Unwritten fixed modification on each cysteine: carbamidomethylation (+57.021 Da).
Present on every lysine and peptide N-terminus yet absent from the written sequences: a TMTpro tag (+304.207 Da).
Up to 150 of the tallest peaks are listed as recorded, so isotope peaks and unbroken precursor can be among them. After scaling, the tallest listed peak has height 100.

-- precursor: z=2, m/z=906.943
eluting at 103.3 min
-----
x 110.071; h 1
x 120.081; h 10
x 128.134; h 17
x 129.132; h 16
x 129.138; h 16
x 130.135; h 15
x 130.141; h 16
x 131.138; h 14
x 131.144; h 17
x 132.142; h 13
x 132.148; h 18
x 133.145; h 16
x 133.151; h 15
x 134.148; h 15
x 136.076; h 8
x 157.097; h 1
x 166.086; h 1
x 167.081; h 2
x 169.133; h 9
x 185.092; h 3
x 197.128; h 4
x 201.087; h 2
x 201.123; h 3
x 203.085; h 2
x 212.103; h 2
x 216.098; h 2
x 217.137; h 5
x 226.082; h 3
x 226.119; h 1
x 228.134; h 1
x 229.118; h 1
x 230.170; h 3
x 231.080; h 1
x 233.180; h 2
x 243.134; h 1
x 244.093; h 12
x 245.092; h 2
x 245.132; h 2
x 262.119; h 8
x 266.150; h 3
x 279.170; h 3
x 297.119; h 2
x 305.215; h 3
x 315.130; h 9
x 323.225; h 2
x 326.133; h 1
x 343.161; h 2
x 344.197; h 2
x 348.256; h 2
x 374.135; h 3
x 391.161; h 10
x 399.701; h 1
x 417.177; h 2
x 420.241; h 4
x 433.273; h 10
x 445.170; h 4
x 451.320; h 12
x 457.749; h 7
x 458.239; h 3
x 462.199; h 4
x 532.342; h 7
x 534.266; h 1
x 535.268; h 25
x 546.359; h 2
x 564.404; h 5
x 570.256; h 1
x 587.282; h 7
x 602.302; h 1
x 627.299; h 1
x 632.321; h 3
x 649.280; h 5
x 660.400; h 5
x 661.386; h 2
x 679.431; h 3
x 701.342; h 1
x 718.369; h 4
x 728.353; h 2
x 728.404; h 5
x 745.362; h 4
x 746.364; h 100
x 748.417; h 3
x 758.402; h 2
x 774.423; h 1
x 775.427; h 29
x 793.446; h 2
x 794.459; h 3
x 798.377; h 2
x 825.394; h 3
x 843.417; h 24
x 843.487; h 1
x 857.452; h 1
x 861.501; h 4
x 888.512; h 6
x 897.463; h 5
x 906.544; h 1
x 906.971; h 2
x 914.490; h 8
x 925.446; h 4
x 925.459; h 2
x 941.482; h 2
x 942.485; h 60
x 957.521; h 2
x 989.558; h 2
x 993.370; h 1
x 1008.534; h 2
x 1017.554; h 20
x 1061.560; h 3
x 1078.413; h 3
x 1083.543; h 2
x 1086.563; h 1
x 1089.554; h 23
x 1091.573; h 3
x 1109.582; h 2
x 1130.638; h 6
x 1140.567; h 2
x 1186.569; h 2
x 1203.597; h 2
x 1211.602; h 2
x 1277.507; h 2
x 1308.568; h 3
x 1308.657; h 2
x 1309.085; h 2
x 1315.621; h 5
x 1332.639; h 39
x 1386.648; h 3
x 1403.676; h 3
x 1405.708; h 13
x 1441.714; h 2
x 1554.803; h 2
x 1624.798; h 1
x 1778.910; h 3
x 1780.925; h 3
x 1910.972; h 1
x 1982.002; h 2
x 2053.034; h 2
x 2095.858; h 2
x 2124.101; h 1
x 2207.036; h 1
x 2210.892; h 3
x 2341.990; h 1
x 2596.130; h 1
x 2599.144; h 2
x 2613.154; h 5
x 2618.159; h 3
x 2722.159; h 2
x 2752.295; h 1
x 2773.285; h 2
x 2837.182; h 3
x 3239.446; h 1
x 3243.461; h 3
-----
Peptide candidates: {"DDPNPVFNEAMIF": "firm, 99%"}
Calculated monoisotopic mass: 1811.8725 Da; Explained intensity: 66%; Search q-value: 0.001; Protein: Synaptotagmin-12 (Syt12, P97610); Protein positions: 344-356; Taxon: Rattus norvegicus; Peptide ends: one end was not made by the enzyme
Matched peaks: {"746.364": "b4", "942.485": "b6", "1332.639": "b9", "535.268": "b2", "843.417": "b5", "1089.554": "b7", "132.148": "reporter", "128.134": "reporter", "131.144": "reporter", "129.138": "reporter", "129.132": "reporter", "130.141": "reporter", "133.145": "reporter", "130.135": "reporter", "134.148": "reporter", "133.151": "reporter", "131.138": "reporter", "132.142": "reporter", "244.093": "int(NE)", "120.081": "F immonium", "391.161": "int(FNE)", "315.130": "int(NEA)", "169.133": "int(PV-28)", "914.490": "a6", "262.119": "int(FN)", "587.282": "int(PVFNE)", "217.137": "int(MI-28)", "1315.621": "b9-17", "420.241": "b1", "462.199": "int(FNEA)", "718.369": "a4", "197.128": "int(PV)", "279.170": "y2", "632.321": "b3", "305.215": "whole tag", "458.239": "int(NPVF)", "1386.648": "b10-17", "1061.560": "a7", "1403.676": "b10", "226.082": "int(NE-18)", "297.119": "int(NEA-18)", "925.459": "b6-17", "1203.597": "b8", "1186.569": "b8-17", "344.197": "int(PVF)", "728.353": "b4-18", "212.103": "int(PN)", "245.132": "int(MI)", "216.098": "int(NE-28)", "201.087": "int(EA)", "203.085": "int(AM)", "166.086": "y1"}

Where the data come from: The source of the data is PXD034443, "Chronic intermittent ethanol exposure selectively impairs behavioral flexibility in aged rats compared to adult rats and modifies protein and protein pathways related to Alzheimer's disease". Species sampled: Rattus norvegicus. Recorded for this sample: material: hippocampus; time: aged (70 weeks old at start); tmt mix: ethanol gavage and water gavage rats; fraction: 15. For digestion, trypsin was used. Which instrument? Q Exactive HF.